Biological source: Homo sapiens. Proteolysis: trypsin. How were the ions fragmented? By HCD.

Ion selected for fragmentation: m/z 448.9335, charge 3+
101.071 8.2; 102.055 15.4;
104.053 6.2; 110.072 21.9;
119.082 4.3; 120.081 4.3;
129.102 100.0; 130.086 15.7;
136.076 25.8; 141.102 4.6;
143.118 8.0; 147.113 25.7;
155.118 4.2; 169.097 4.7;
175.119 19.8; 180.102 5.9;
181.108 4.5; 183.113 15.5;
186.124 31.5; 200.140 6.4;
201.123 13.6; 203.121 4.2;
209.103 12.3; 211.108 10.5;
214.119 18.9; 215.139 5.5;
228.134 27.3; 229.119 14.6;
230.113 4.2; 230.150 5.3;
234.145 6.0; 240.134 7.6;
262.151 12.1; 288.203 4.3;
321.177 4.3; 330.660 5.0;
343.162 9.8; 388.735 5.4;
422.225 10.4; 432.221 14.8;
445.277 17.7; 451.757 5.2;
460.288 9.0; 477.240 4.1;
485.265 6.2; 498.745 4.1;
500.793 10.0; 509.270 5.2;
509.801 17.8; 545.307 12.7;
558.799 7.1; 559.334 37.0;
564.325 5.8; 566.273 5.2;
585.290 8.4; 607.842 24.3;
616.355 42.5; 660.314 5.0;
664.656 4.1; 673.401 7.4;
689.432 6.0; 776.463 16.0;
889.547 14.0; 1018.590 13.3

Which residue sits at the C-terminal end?
Lysine (K).

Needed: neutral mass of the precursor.
That works out to 1343.779 Da: (m/z − 1.00728) × 3.

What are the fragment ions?
129.102: y1-H2O
616.355: y11 2+
559.334: y10 2+
228.134: b2
147.113: y1
607.842: y11-NH3 2+
509.801: y9 2+
445.277: y8 2+
776.463: y7
130.086: y1-NH3
102.055: E immonium
889.547: y8
1018.590: y9
211.108: b2-NH3
500.793: y9-H2O 2+
343.162: internal NVE
460.288: y4
101.071: Q immonium
200.140: a2
689.432: y6
388.735: y7 2+

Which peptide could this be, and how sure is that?
INVELSTKGQKK 0.99